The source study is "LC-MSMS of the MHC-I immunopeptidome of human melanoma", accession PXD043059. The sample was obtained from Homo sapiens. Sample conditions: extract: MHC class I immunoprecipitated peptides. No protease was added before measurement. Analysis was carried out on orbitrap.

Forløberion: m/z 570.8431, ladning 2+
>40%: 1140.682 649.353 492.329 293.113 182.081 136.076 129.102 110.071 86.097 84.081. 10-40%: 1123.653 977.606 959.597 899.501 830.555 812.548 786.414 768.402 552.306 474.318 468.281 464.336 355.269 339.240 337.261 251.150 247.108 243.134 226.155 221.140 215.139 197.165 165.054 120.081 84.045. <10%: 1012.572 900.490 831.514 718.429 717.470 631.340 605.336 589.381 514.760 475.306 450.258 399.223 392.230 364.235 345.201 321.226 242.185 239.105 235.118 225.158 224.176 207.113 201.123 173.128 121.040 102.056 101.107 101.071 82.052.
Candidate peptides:
* KLIHPKLEY (0.99)
Modified residues: none
Calculated monoisotopic mass: 1139.6703 Da
Intensity explained: 74%
Backbone bonds with an ion: 8 of 8
Taxon: Homo sapiens
Precursor neutral mass: 1139.672 Da
Order taken from the database: none
Matched peaks:
* 649.353 = y5+
* 84.081 = imm. K-NH3
* 1140.682 = p+
* 136.076 = imm. Y
* 492.329 = b4+
* 110.071 = imm. H
* 182.081 = y1+
* 86.097 = imm. L/I
* 293.113 = y2-H2O+
* 786.414 = y6+
* 959.597 = b8+
* 226.155 = int. PK
* 768.402 = y6-H2O+
* 468.281 = int. PKLE
* 243.134 = int. LE
* 251.150 = int. IH
* 339.240 = int. PKL
* 464.336 = a4+
* 812.548 = b7-H2O+
* 355.269 = b3+
* 552.306 = y4+
* 830.555 = b7+
* 215.139 = int. LE-CO
* 899.501 = y7+
* 84.045 = imm. E-H2O
* 337.261 = b3-H2O+
* 474.318 = b4-H2O+
* 364.235 = int. LIH
* 101.107 = a1+
* 1012.572 = y8+
* 224.176 = b2-H2O+
* 717.470 = b6+
* 242.185 = b2+
* 475.306 = b4-NH3+
* 589.381 = b5+
* 102.056 = imm. E
* 631.340 = y5-H2O+
* 225.158 = b2-NH3+
* 450.258 = y7++
* 235.118 = int. HP